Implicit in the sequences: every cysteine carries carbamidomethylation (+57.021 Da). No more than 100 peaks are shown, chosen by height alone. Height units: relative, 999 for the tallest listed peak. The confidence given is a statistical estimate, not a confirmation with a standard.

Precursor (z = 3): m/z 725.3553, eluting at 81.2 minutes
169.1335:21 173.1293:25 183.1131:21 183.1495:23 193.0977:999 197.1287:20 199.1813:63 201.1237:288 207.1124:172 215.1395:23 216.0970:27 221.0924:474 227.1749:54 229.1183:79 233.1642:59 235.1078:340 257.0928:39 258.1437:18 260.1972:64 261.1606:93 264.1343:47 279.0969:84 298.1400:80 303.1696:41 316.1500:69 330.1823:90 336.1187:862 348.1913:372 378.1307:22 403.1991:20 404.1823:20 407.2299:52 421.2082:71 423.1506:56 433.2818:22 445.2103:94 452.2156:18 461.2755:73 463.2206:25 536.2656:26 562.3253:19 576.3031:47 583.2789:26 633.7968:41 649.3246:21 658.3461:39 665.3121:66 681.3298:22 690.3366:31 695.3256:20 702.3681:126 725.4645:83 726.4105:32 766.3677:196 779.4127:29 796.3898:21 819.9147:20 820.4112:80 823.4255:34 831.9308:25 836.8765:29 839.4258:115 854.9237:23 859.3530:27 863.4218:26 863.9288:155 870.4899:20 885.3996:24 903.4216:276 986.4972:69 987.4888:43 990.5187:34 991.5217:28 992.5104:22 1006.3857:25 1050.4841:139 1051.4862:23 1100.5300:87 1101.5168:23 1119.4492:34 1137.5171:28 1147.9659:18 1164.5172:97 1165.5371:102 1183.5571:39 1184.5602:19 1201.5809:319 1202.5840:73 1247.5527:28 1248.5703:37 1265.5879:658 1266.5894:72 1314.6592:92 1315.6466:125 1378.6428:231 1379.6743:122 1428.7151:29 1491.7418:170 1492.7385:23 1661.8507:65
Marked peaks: 260.1972 = y(2) +LK; 407.2299 = y(3) +M[Oxidation]; 536.2656 = y(4) +E; 665.3121 = y(5) +E; 766.3677 = y(6) +T; 903.4216 = y(7) +H; 452.2156 = y(7)++; 1050.4841 = y(8) +F; 1164.5172 = y(9) +N; 1265.5879 = y(10) +T; 1378.6428 = y(11) +I; 1491.7418 = y(12) +L; 819.9147 = y(13)++ +F; 863.4218 = y(14)++ +S; 221.0924 = b(2) +GY; 336.1187 = b(3) +D; 796.3898 = b(7); 702.3681 = y(6)-CH4SO; 839.4258 = y(7)-CH4SO; 885.3996 = y(7)-H2O; 986.4972 = y(8)-CH4SO; 1100.5300 = y(9)-CH4SO; 1201.5809 = y(10)-CH4SO; 1247.5527 = y(10)-H2O; 1248.5703 = y(10)-NH3; 1314.6592 = y(11)-CH4SO; 681.3298 = y(11)-NH3++; 1661.8507 = y(14)-CH4SO; 854.9237 = y(14)-NH3++; 992.5104 = b(9)-H2O; 193.0977 = a(2); 173.1293 = internal IS-CO; 183.1131 = internal IS-H2O; 197.1287 = internal IT-H2O; 199.1813 = internal LI-CO; 201.1237 = internal IS; 207.1124 = internal SF-CO; 215.1395 = internal IT; 216.0970 = internal TN; 227.1749 = internal LI; 229.1183 = internal DI; 233.1642 = internal FL-CO; 235.1078 = internal SF; 261.1606 = internal FL; 279.0969 = internal YD; 298.1400 = internal DIS-H2O; 316.1500 = internal DIS; 330.1823 = internal ISF-H2O; 348.1913 = internal ISF; 461.2755 = internal ISFL; 463.2206 = internal DISF; 1051.4862 = y(8) 13C; 1202.5840 = y(10)-CH4SO 13C; 1266.5894 = y(10) 13C; 1492.7385 = y(12) 13C
Possible identities:
1. GYDISFLITNFHTEEM[Oxidation]LK [0.99]
Modifications: oxidation on M16; Formula: C99H148N22O31S; Theoretical neutral mass: 2173.0402 Da; Precursor mass error: +1.8 ppm; Backbone bonds with an ion: 15 of 17; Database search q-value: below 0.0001; Precursor neutral mass: 2173.044 Da; Residues whose order the peaks leave open: G1-Y2, L17-K18

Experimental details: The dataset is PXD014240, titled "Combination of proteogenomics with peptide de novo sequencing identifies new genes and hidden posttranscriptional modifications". Organism of origin: Sordaria macrospora. Recorded for this sample: strain: R19027 (wild type); genotype: wild type; genome: PRJNA391581; material: mycelium; time: 7 days; medium: BMM liquid medium; method: trypsin digestion, pH 8. The sample was digested using trypsin.